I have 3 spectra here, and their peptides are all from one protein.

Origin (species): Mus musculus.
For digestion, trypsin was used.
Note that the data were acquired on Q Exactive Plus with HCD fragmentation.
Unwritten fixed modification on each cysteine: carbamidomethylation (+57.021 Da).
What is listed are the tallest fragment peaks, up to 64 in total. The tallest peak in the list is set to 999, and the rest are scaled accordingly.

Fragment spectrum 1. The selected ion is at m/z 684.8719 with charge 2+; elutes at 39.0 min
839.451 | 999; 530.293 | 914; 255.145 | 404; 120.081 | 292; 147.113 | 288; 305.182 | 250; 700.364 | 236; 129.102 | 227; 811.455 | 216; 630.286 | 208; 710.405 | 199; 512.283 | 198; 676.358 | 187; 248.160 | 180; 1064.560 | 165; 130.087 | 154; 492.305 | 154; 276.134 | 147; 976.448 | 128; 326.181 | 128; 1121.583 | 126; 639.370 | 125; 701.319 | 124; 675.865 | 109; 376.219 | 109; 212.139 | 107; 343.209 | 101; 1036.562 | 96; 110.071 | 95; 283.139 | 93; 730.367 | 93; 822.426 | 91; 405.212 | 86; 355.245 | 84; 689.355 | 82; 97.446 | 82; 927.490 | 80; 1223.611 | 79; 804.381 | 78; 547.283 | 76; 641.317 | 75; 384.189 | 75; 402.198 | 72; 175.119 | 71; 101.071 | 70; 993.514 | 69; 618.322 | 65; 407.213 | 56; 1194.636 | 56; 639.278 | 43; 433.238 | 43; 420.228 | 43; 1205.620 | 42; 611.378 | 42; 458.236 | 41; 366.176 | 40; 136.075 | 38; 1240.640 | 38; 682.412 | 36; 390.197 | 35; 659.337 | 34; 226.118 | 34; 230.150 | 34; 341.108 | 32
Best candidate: RVVHFAEPGAGTK (0.99)
Fragment annotation: 110.071 imm H, 120.081 imm F, 129.102 y1-18, 130.087 y1-17, 147.113 y1, 226.118 PGA internal, 230.150 y2-18, 248.160 y2, 283.139 PGAG internal, 305.182 y3, 355.245 b3, 376.219 y4, 384.189 PGAGT internal, 420.228 b7^2, 433.238 y5, 492.305 b4, 512.283 y6-18, 530.293 y6, 611.378 a5, 639.370 b5, 641.317 y7-18, 659.337 y7, 675.865 prec-18^2, 676.358 prec-17^2, 682.412 a6, 710.405 b6, 730.367 y8, 811.455 a7, 822.426 b7-17, 839.451 b7, 993.514 b9, 1036.562 a10, 1064.560 b10, 1121.583 b11, 1194.636 y12-18

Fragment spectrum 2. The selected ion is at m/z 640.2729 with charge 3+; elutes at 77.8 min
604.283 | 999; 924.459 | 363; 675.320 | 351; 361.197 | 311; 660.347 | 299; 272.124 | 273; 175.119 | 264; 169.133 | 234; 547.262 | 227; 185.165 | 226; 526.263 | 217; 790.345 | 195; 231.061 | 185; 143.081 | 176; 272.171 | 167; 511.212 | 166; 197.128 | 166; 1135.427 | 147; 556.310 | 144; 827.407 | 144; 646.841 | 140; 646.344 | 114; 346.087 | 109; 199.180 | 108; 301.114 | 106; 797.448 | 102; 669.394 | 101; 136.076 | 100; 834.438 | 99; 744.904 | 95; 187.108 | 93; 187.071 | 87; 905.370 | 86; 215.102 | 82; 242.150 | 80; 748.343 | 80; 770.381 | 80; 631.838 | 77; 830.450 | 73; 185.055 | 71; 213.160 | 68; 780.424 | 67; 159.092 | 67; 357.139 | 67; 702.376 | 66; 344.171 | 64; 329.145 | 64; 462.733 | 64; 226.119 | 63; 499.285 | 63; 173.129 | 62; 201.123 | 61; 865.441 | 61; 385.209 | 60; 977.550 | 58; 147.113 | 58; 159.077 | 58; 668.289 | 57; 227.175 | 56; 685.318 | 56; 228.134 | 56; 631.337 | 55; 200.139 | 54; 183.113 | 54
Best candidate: AAEINGEVDDDDAGGEWR (0.99)
Fragment annotation: 143.081 b2, 159.092 imm W, 175.119 y1, 272.124 b3, 301.114 NGE internal, 344.171 y2-17, 346.087 DDD internal, 361.197 y2, 385.209 b4, 547.262 y4, 604.283 y5, 668.289 b7-17, 675.320 y6, 685.318 b7, 790.345 y7, 905.370 y8, 1135.427 y10

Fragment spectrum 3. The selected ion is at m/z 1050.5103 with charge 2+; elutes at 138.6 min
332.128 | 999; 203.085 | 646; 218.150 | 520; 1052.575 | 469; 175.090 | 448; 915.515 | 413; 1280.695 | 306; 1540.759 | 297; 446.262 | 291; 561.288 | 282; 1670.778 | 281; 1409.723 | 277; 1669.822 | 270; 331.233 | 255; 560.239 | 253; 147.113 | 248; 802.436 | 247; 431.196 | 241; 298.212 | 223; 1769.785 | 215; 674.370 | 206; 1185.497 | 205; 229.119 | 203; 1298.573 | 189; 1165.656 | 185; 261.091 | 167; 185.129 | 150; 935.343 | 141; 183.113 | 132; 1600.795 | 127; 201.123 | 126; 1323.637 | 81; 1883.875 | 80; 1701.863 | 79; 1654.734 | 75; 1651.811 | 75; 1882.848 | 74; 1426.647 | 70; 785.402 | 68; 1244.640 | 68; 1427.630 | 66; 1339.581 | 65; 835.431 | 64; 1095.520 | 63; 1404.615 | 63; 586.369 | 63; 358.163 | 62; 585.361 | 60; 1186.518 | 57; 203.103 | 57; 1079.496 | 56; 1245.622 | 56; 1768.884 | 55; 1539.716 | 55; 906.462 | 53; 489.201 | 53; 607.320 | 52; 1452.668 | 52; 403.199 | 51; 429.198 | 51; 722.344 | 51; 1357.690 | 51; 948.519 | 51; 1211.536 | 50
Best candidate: AMEVEMEDLHLQIDDIAK (0.90)
Fragment annotation: 147.113 y1, 175.090 a2, 185.129 IA internal, 201.123 y2-17, 203.085 b2, 218.150 y2, 229.119 EV internal, 261.091 ME internal, 331.233 y3, 332.128 b3, 358.163 EVE internal, 403.199 a4, 431.196 b4, 446.262 y4, 489.201 MEVE internal, 560.239 b5, 561.288 y5, 674.370 y6, 785.402 y7-17, 802.436 y7, 915.515 y8, 935.343 b8, 1052.575 y9, 1165.656 y10, 1185.497 b10, 1280.695 y11, 1298.573 b11, 1409.723 y12, 1426.647 b12, 1539.716 b13, 1540.759 y13, 1651.811 y14-18, 1654.734 b14, 1669.822 y14, 1768.884 y15, 1769.785 b15, 1882.848 b16

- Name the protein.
  Unconventional myosin-XVIIIa (Myo18a, Q9JMH9).